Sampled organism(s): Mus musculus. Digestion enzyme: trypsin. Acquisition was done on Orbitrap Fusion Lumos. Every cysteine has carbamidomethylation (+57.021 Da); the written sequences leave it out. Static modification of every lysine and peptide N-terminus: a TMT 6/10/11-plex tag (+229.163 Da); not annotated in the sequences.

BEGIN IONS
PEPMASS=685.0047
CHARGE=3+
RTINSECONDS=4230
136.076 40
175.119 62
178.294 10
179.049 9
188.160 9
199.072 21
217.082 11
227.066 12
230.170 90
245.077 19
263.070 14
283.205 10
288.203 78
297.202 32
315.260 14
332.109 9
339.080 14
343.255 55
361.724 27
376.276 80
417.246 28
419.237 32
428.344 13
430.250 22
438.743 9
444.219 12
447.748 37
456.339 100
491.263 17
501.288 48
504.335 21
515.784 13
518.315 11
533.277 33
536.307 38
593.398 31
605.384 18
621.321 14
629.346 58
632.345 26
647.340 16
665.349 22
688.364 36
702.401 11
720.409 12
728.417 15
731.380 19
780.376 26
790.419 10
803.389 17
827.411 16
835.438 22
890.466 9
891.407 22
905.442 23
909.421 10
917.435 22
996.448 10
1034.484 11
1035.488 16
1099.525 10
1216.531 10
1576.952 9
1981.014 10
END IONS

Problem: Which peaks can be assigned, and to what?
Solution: 376.276: y1 +K, 536.307: y2 +C, 665.349: y3 +E, 780.376: y4 +D, 909.421: y5 +E, 996.448: y6 +S, 1216.531: y8 +GY, 343.255: b1 +I, 456.339: b2 +I, 593.398: b3 +H, 297.202: b3^2+, 361.724: b4^2+ +E, 419.237: b5^2+ +D, 447.748: b6^2+ +G, 647.340: y3-18, 891.407: y5-18, 438.743: b6-18^2+, 315.260: a1, 428.344: a2, 332.109: internal SED, 136.076: imm Y, 230.170: tag ion

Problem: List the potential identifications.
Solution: IIHEDGYSEDECK, high

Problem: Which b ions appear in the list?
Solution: b1, b2, b3, b4, b5 and b6.